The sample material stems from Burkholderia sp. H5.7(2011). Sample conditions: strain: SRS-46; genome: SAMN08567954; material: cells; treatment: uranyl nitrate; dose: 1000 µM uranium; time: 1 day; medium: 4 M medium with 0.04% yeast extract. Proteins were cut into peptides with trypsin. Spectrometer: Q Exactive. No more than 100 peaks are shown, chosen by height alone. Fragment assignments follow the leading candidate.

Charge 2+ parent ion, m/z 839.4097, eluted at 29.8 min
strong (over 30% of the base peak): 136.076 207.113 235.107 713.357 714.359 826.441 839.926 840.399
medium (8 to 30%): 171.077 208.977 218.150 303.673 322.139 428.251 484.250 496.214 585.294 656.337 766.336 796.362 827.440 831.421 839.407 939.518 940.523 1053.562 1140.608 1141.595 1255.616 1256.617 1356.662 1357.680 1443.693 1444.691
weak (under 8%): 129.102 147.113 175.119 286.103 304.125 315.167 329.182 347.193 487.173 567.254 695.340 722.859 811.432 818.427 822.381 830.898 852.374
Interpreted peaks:
y1 +K 147.113
y2 +A 218.150
y3 +E 347.193
y4 +H 484.250
y5 +T 585.294
y6 +A 656.337
y7 +G 713.357
y8 +L 826.441
y9 +L 939.518
y10 +N 1053.562
y11 +S 1140.608
y12 +D 1255.616
y13 +T 1356.662
y14 +S 1443.693
b2 +AY 235.107
b3 +S 322.139
b8 852.374
y1-H2O 129.102
y3-H2O 329.182
y7-H2O 695.340
b3-H2O 304.125
a2 207.113
precursor-NH3^2 830.898
precursor^2 839.407
internal SNL 315.167
internal SNLL 428.251
imm. Y 136.076
y7 13C 714.359
y8 13C 827.440
y9 13C 940.523
y12 13C 1256.617
y14 13C 1444.691
Likeliest peptide: AYSTDSNLLGATHEAK
P(correct): 99%
Monoisotopic mass: 1676.8006 Da
Precursor error: +2.5 ppm
Explained intensity: 75%
Backbone bonds with an ion: 14 of 15
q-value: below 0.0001
Precursor neutral mass: 1676.805 Da
Order not fixed by the main ion series: A1-Y2